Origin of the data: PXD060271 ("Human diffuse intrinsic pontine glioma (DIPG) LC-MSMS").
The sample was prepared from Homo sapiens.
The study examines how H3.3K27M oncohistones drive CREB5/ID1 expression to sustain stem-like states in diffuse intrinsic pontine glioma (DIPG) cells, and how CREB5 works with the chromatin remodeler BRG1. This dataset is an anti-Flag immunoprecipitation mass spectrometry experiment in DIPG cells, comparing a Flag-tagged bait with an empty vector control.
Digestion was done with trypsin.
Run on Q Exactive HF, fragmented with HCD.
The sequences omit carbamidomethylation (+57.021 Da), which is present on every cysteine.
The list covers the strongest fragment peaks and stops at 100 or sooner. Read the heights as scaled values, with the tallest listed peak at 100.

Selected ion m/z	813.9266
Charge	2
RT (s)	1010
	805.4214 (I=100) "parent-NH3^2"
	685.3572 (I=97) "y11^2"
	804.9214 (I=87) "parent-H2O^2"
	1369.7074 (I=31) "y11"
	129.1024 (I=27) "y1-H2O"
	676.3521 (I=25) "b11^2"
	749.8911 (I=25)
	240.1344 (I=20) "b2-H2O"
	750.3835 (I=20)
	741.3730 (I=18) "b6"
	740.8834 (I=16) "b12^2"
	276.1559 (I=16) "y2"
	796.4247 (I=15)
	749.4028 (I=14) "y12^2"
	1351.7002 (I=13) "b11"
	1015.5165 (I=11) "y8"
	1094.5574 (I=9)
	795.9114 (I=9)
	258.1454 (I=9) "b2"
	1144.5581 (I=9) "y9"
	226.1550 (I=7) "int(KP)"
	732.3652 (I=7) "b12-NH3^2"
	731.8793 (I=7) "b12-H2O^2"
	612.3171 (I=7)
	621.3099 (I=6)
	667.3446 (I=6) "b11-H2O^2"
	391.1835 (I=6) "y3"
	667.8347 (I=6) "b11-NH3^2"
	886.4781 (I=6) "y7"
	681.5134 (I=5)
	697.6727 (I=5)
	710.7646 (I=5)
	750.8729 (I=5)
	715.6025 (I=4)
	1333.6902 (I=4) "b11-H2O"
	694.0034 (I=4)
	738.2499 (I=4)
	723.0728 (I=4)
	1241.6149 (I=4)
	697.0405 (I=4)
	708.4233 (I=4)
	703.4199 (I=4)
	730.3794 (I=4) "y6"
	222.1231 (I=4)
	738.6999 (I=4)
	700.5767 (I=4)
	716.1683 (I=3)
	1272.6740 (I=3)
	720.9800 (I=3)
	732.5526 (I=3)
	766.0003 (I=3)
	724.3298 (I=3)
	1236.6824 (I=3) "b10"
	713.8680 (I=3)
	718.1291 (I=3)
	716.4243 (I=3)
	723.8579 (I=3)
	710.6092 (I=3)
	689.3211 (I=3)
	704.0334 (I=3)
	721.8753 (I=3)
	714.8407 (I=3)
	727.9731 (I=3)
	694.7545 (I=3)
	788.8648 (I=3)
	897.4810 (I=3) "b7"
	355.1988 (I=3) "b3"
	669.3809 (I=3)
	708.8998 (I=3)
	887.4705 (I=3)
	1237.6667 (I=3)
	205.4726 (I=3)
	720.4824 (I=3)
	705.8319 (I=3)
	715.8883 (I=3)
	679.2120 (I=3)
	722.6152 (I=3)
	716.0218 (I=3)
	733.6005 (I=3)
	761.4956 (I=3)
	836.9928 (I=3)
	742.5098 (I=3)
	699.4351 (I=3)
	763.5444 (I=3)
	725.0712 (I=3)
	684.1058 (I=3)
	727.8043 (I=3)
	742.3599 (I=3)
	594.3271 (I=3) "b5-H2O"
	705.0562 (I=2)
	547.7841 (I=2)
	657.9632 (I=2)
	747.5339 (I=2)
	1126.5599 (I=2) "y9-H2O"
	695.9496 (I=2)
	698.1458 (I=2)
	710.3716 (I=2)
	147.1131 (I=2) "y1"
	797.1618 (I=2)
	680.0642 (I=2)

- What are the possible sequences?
  EKPKEERPNKDEK [confident]

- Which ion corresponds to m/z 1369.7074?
  The ion at m/z 1369.7074 is y11, corresponding to the last 11 residues (PKEERPNKDEK), charge 1+.